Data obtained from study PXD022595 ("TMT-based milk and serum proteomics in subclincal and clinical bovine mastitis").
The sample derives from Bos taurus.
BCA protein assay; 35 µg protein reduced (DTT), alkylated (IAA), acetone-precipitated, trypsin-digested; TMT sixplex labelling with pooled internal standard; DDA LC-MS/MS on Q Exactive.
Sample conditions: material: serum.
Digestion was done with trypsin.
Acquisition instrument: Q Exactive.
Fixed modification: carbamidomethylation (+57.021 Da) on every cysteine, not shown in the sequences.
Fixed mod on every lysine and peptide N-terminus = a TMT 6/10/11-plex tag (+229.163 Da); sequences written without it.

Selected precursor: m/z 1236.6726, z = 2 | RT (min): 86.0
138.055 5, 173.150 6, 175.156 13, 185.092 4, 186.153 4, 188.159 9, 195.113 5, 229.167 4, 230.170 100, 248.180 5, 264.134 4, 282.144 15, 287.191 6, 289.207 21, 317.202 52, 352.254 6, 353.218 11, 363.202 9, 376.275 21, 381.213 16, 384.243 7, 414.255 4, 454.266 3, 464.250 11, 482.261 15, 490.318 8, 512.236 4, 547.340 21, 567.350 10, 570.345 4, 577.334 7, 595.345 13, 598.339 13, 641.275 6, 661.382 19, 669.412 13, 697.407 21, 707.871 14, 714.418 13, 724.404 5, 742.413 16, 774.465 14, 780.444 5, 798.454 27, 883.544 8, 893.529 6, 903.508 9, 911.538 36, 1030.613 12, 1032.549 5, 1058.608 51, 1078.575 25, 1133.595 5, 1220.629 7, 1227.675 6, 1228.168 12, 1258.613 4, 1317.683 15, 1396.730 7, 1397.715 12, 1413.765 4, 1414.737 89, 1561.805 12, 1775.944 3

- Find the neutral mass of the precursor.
  2471.331 Da, which is the difference m/z − 1.00728 multiplied by 2.

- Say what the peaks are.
  y1+ +K	376.275
y2+ +N	490.318
y3+ +G	547.340
y4+ +N	661.382
y5+ +L	774.465
y6+ +E	903.508
y7+ +E	1032.549
y8+ +T	1133.595
y9+ +S	1220.629
y10+ +P	1317.683
y11+ +P	1414.737
y11++	707.871
y12+ +F	1561.805
y14+ +TL	1775.944
y18++	1078.575
b1+ +S	317.202
b2+ +P	414.255
b4+ +PS	598.339
b5+ +V	697.407
b6+ +T	798.454
b7+ +L	911.538
b8+ +F	1058.608
y11-H2O+	1396.730
y11-NH3+	1397.715
b6-H2O+	780.444
b7-H2O+	893.529
a1+	289.207
a4+	570.345
a5+	669.412
a7+	883.544
a8+	1030.613
p-H2O++	1227.675
p-NH3++	1228.168
internal PS	185.092
internal PP	195.113
internal PPS-H2O	264.134
internal PPS	282.144
internal PPSV	381.213
internal PPSVT	482.261
internal PPSTE	512.236
internal PPSVTL	595.345
internal PPSTEE	641.275
tag ion	230.170

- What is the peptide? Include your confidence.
  SPPSVTLFPPSTEELNGNK
Assignment confidence: secure, 99%

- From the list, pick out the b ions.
  b1, b2, b4, b5, b6, b7 and b8.